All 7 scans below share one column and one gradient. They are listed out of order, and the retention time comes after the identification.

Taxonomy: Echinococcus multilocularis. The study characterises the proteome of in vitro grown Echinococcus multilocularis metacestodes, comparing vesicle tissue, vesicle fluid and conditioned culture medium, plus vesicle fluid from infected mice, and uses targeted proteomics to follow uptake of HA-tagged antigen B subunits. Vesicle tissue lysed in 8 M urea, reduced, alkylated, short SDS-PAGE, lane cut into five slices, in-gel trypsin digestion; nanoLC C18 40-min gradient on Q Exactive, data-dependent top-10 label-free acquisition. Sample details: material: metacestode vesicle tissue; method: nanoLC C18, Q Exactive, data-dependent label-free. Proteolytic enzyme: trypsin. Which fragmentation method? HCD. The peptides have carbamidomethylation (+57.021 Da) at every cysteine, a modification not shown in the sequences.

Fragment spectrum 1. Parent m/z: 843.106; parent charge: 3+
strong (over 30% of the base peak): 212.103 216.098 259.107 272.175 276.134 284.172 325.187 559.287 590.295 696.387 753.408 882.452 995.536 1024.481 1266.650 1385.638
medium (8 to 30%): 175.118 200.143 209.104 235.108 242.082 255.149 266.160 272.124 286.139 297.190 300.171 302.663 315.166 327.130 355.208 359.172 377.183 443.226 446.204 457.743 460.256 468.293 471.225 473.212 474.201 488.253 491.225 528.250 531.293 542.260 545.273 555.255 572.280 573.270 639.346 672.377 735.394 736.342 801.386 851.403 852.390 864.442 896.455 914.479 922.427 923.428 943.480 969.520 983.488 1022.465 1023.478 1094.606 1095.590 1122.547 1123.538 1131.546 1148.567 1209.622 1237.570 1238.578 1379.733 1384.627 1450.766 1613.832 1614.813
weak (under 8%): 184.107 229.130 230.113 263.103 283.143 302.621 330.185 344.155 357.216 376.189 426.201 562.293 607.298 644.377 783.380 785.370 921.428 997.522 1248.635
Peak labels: 284.172 y2 +HK, 355.208 y3 +A, 468.293 y4 +L, 300.171 y5^2+ +M, 696.387 y6 +P, 753.408 y7 +G, 882.452 y8 +E, 995.536 y9 +I, 1094.606 y10 +V, 1209.622 y11 +D, 1266.650 y12 +G, 1379.733 y13 +I, 1450.766 y14 +A, 1613.832 y15 +Y, 969.520 y18^2+ +PNI, 276.134 b2 +FQ, 377.183 b3 +T, 491.225 b4 +N, 590.295 b5 +V, 801.386 b7 +PN, 914.479 b8 +I, 1148.567 b10 +YA, 266.160 y2-H2O, 864.442 y8-H2O, 1248.635 y12-H2O, 259.107 b2-NH3, 359.172 b3-H2O, 473.212 b4-H2O, 474.201 b4-NH3, 572.280 b5-H2O, 573.270 b5-NH3, 783.380 b7-H2O, 896.455 b8-H2O, 1131.546 b10-NH3, 184.107 int PN-CO, 209.104 int AH, 212.103 int PN, 216.098 int TN, 230.113 int QT, 235.108 int YA, 272.124 int GDV, 286.139 int IGD, 315.166 int TNV, 325.187 int PNI, 344.155 int QTN, 443.226 int QTNV, 488.253 int PNIY, 559.287 int PNIYA
Best candidate: FQTNVPNIYAIGDVIEGPMLAHK, 99%
Recorded at 46.2 min

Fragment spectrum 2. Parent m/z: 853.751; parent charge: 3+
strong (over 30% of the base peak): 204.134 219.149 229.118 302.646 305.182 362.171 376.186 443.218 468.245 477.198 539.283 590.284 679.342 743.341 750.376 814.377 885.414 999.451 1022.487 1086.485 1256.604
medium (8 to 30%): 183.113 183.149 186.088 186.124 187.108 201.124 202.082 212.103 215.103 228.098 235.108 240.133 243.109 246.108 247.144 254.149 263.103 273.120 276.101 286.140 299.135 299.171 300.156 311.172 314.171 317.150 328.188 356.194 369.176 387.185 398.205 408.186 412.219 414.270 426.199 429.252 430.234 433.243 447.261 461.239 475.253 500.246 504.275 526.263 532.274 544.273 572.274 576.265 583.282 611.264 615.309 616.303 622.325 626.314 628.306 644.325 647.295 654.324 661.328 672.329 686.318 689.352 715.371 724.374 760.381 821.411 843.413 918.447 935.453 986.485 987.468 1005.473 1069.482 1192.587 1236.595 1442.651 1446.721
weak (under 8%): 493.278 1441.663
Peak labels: 204.134 y2 +GK, 305.182 y3 +T, 468.245 y4 +Y, 539.283 y5 +A, 686.318 y6 +M[+15.9949], 743.341 y7 +G, 814.377 y8 +A, 885.414 y9 +A, 443.218 y9^2+, 999.451 y10 +N, 1086.485 y11 +S, 1256.604 y13 +GL, 1441.663 y15 +GQ, 821.411 y17^2+ +SL, 229.118 b2 +LD, 376.186 b3 +F, 475.253 b4 +V, 590.284 b5 +D, 689.352 b6 +V, 760.381 b7 +A, 918.447 b9 +TG, 1005.473 b10 +S, 186.124 y2-H2O, 187.108 y2-NH3, 679.342 y7-CH4SO, 750.376 y8-CH4SO, 935.453 y10-CH4SO, 1022.487 y11-CH4SO, 572.274 b5-H2O, 843.413 b8-H2O, 987.468 b10-H2O, 201.124 a2, 447.261 a4, 186.088 int GQ, 202.082 int SN, 215.103 int VD, 219.149 int FV-CO, 228.098 int TGS-H2O, 235.108 int AY, 243.109 int GQG, 246.108 int TGS, 247.144 int FV, 263.103 int DF, 273.120 int SNA, 276.101 int AGM[+15.9949], 286.140 int DVA, 299.171 int LGQ, 314.171 int VDV, 356.194 int LGQG, 362.171 int DFV, 387.185 int DVAT, 461.239 int FVDV, 477.198 int DFVD
Best candidate: LDFVDVATGSLGQGLSNAAGM[+15.9949]AYTGK, 99%
Recorded at 43.9 min

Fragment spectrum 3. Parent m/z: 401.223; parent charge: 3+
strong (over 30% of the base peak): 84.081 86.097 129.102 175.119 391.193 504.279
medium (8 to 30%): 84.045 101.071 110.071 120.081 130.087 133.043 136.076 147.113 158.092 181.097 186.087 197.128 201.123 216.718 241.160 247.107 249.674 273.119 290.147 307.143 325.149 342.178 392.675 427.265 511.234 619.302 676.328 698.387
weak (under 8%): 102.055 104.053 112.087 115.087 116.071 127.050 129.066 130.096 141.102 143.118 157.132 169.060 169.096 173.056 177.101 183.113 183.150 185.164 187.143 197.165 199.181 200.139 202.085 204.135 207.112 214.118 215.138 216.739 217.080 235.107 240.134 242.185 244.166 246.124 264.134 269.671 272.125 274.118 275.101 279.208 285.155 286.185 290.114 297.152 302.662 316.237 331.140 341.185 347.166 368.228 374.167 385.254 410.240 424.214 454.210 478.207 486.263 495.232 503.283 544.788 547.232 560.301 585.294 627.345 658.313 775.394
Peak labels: 175.119 y1 +R, 290.147 y2 +D, 391.193 y3 +T, 504.279 y4 +L, 619.302 y5 +D, 676.328 y6 +G, 775.394 y7 +V, 544.788 y10^2+ +KGQ, 242.185 b2 +LK, 427.265 b4 +GQ, 698.387 b7 +VGD, 158.092 y1-NH3, 273.119 y2-NH3, 374.167 y3-NH3, 486.263 y4-H2O, 658.313 y6-H2O, 141.102 b3-H2O^2+, 410.240 b4-NH3, 341.185 b7-NH3^2+, 272.125 int VGD, 285.155 int GQV, 342.178 int GQVG, 84.045 immonium Q-NH3, 84.081 immonium K-NH3, 86.097 immonium L/I, 101.071 immonium Q, 112.087 immonium R-NH3
Best candidate: LKGQVGDLTDR, 99%
Recorded at 18.4 min

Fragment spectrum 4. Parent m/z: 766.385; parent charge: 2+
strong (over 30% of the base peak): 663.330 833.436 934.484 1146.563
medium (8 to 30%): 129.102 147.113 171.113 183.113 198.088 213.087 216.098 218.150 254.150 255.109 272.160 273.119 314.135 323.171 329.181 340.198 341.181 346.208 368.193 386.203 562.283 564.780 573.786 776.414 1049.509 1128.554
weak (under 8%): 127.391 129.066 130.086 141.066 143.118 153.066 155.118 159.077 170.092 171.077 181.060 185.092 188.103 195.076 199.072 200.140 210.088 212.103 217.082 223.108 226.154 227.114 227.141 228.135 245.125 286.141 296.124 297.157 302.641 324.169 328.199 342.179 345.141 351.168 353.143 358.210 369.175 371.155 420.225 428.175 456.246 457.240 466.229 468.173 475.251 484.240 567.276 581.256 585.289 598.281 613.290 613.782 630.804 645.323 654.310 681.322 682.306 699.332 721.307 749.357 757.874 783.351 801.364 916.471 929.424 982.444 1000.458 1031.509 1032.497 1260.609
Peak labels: 147.113 y1 +K, 218.150 y2 +A, 346.208 y3 +Q, 475.251 y4 +E, 562.283 y5 +S, 663.330 y6 +T, 776.414 y7 +L, 833.436 y8 +G, 934.484 y9 +T, 1049.509 y10 +D, 1146.563 y11 +P, 573.786 y11^2+, 1260.609 y12 +N, 630.804 y12^2+, 171.113 b2 +LG, 272.160 b3 +T, 386.203 b4 +N, 598.281 b6 +PD, 699.332 b7 +T, 129.102 y1-H2O, 130.086 y1-NH3, 200.140 y2-H2O, 328.199 y3-H2O, 329.181 y3-NH3, 457.240 y4-H2O, 645.323 y6-H2O, 916.471 y9-H2O, 1031.509 y10-H2O, 1128.554 y11-H2O, 564.780 y11-H2O^2+, 254.150 b3-H2O, 368.193 b4-H2O, 369.175 b4-NH3, 466.229 b5-NH3, 581.256 b6-NH3, 682.306 b7-NH3, 143.118 a2, 358.210 a4, 757.874 precursor-NH3^2+, 141.066 int GT-H2O, 159.077 int GT, 185.092 int PD-CO, 188.103 int TN-CO, 198.088 int TN-H2O, 199.072 int DT-H2O, 212.103 int NP, 213.087 int PD, 216.098 int TN, 217.082 int DT, 255.109 int GTN-H2O, 273.119 int GTN, 296.124 int PDT-H2O, 314.135 int PDT, 345.141 int SEQ, 371.155 int PDTG, 428.175 int TNPD, 484.240 int PDTGL, 585.289 int PDTGLT
Best candidate: LGTNPDTGLTSEQAK, 99%
Recorded at 20.4 min

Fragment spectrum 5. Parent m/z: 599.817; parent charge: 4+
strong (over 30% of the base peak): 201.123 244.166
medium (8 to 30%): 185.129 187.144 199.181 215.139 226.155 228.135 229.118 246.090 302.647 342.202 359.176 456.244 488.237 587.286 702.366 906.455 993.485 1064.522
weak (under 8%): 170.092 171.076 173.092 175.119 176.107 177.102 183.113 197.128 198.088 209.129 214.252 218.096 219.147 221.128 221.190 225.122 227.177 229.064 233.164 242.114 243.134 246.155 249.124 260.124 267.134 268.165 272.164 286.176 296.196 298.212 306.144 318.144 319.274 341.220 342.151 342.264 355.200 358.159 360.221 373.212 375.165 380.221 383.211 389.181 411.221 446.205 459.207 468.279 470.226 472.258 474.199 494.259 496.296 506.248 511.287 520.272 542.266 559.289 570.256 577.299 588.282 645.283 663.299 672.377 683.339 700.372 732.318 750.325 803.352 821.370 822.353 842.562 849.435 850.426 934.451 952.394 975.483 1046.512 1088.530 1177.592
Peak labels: 244.166 y2 +PK, 488.237 y4 +ED, 702.366 y6 +TL, 849.435 y7 +F, 906.455 y8 +G, 993.485 y9 +S, 1064.522 y10 +A, 229.118 b2 +DL, 342.202 b3 +I, 456.244 b4 +N, 587.286 b5 +M, 700.372 b6 +L, 226.155 y2-H2O, 470.226 y4-H2O, 975.483 y9-H2O, 1046.512 y10-H2O, 570.256 b5-NH3, 683.339 b6-NH3, 201.123 a2, 559.289 a5, 672.377 a6, 173.092 int TA, 185.129 int AL, 187.144 int TL-CO, 197.128 int TL-H2O, 199.181 int LI-CO, 215.139 int TL, 218.096 int NM-CO, 221.128 int FT-CO, 225.122 int LE-H2O, 227.177 int LI, 228.135 int IN, 242.114 int STA-H2O, 243.134 int LE, 246.090 int NM, 249.124 int FT, 260.124 int STA, 268.165 int TAL-H2O, 286.176 int TAL, 298.212 int ALL, 306.144 int GFT, 341.220 int LIN, 358.159 int LED, 359.176 int INM, 459.207 int TLED, 472.258 int LINM
Best candidate: DLINMLFSTALLASGFTLEDPK, 99%
Recorded at 53.1 min

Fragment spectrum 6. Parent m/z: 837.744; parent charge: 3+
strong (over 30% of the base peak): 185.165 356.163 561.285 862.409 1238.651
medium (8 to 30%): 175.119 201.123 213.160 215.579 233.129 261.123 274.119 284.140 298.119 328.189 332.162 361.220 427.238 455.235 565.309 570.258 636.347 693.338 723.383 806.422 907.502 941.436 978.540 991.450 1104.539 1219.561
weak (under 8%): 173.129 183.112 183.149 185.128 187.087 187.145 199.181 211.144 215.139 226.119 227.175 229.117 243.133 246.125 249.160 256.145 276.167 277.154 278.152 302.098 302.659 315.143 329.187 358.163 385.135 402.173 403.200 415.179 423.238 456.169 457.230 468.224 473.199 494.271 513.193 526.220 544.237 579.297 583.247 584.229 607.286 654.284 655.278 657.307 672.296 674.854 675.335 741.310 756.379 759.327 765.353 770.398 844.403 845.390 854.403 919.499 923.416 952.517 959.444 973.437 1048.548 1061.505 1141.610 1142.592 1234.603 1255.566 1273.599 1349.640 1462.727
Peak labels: 175.119 y1 +R, 276.167 y2 +T, 423.238 y3 +F, 494.271 y4 +A, 565.309 y5 +A, 636.347 y6 +A, 723.383 y7 +S, 907.502 y9 +AL, 978.540 y10 +A, 1141.610 y11 +Y, 1238.651 y12 +P, 473.199 b5, 672.296 b8 +GAA, 759.327 b9 +S, 959.444 b11 +IS, 674.854 y13-H2O^2+, 1104.539 y22-NH3^2+, 385.135 b4-NH3, 456.169 b5-NH3, 513.193 b6-NH3, 583.247 b7-H2O, 584.229 b7-NH3, 654.284 b8-H2O, 741.310 b9-H2O, 854.403 b10-H2O, 941.436 b11-H2O, 1255.566 b13-H2O, 332.162 int PYA, 403.200 int PYAA
Best candidate: QGTDAGAASISWQPYAALSAAAFTR, 99%
Recorded at 45.1 min

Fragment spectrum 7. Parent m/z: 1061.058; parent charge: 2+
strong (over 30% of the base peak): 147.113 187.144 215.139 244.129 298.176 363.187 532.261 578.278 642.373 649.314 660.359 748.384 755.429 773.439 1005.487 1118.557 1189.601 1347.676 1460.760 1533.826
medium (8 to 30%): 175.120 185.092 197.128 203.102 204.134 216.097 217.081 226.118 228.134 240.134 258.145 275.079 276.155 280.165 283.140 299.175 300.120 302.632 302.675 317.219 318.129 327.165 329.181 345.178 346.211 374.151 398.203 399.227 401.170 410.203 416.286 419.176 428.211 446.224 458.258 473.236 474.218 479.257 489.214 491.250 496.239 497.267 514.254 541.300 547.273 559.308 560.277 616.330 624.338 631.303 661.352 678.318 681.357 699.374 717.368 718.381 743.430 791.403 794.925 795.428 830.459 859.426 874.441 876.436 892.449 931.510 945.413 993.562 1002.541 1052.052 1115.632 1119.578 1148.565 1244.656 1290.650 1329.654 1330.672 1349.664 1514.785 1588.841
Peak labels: 147.113 y1 +K, 204.134 y2 +G, 317.219 y3 +L, 416.286 y4 +V, 743.430 y7 +TPE, 1533.826 y15, 215.139 b2 +TL, 329.181 b3 +N, 489.214 b4 +C, 197.128 b2-H2O, 187.144 a2, 1052.052 precursor-H2O^2+
Best candidate: TLNCVPAASVDHLTPEVLGK, 95%
Probable second peptide in the scan: ITTTDKLGTALEQVASQSEK, 2+, precursor 1060.56. Ions: 276.155 y2, 363.187 y3, 532.261 b5, 578.278 y5, 649.314 y6, 660.359 b6, 748.384 y7, 773.439 b7, 830.459 b8, 876.436 y8, 931.510 b9, 1002.541 b10, 1005.487 y9, 1115.632 b11, 1189.601 y11, 1290.650 y12, 1347.676 y13, 1460.760 y14
Recorded at 33.9 min